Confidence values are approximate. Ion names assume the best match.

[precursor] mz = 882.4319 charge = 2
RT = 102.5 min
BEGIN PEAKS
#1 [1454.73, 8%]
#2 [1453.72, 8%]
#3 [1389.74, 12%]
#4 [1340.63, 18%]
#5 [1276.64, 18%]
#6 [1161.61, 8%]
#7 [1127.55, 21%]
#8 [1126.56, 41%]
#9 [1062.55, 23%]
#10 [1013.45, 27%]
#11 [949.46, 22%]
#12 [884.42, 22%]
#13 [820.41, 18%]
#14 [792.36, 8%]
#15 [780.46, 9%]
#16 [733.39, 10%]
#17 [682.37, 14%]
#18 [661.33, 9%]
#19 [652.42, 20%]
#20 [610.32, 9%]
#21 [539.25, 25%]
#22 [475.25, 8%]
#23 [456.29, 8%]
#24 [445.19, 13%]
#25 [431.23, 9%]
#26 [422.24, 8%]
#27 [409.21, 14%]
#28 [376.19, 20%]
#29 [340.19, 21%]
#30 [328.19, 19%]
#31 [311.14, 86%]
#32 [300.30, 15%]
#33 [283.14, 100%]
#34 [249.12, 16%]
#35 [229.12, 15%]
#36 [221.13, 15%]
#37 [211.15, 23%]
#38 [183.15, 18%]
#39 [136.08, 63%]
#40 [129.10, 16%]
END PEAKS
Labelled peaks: 422.24 -> y3 +QFK, 682.37 -> y5 +LM(+15.99), 884.42 -> y7 +SD, 1013.45 -> y8 +E, 1126.56 -> y9 +L, 1340.63 -> y11 +DV, 1453.72 -> y12 +L, 311.14 -> b2 +YF, 539.25 -> b4 +LD, 129.10 -> y1-H2O, 1062.55 -> y9-CH4SO, 1276.64 -> y11-CH4SO, 733.39 -> b6-H2O, 949.46 -> b8-H2O, 283.14 -> a2, 229.12 -> int LD, 328.19 -> int LDV, 376.19 -> int FLD, 445.19 -> int LESD, 475.25 -> int FLDV, 136.08 -> imm. Y, 1454.73 -> y12+i
Putative peptide: YFLDVLESDLM(+15.99)QFK, fairly high; else YFLDVLESDLMQYK, very low
More than one sequence is compatible with the scan.
Precursor mass error: +0.3 ppm
Explained intensity: 70%
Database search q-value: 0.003
Species: Plasmodium falciparum
Neutral mass: 1762.849 Da
Order taken from the database: Y1-F2, S8-D9, L10-M11, Q12-K14

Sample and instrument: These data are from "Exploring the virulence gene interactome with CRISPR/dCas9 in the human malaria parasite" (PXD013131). Species: Plasmodium falciparum 3D7. Formaldehyde cross-linked ring-stage parasites, nuclear chromatin sonicated, anti-HA immunoprecipitation of dCas9-3HA, on-bead trypsin/LysC digestion, C18 StageTip desalting; nanoLC-MS/MS data-dependent label-free on Q Exactive HF-X. Sample conditions: strain: 3D7. Digestion protease: trypsin. Acquired on Q Exactive HF-X with HCD.